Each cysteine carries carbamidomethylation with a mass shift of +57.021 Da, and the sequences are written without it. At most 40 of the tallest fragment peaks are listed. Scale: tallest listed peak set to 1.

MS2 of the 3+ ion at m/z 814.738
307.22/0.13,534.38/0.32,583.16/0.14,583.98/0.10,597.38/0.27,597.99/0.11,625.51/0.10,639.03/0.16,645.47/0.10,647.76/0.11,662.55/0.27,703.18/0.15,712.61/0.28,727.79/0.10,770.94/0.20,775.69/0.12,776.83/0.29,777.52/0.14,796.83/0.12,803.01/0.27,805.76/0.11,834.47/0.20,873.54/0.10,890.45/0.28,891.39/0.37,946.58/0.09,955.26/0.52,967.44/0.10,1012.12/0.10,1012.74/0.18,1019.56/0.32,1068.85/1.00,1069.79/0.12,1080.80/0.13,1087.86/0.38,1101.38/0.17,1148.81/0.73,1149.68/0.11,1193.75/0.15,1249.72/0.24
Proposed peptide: MHNDLKEVLLTEEDIQNICK
Chance of being right: 0.99
Not ruled out: none close
Matched intensity: 70%; Bonds covered: 12 of 19; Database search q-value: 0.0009; Source protein: Hypoxanthine-guanine phosphoribosyltransferase (hpt, P65827); Protein positions: 1-20; Species: Staphylococcus aureus; Measured neutral mass: 2441.192 Da; Residues the ladder does not order: M1-H2, N3-V8, T11-E12
Explained peaks: 307.22 -> y2, 534.38 -> y4, 597.38 -> b10^2+, 625.51 -> y10^2+, 639.03 -> b11-18^2+, 645.47 -> y5-17, 662.55 -> y5, 712.61 -> b12^2+, 834.47 -> b14^2+, 873.54 -> y7-17, 890.45 -> y7, 891.39 -> b15^2+, 955.26 -> b16^2+, 967.44 -> b8, 1012.12 -> b17^2+, 1019.56 -> y8, 1068.85 -> b18^2+, 1080.80 -> b9, 1087.86 -> y18^2+, 1148.81 -> b19^2+, 1193.75 -> b10, 1249.72 -> y10

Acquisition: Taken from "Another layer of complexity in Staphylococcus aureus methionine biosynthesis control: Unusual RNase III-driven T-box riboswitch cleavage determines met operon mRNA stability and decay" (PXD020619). Sample organism: Staphylococcus aureus subsp. aureus str. Newman. Sample conditions: strain: Newman; material: cells; medium: chemically defined medium without methionine; treatment: methionine addition after methionine deprivation; dose: 10 mM methionine. Protein cleavage by trypsin. Fragment m/z values are accurate only to about 0.5.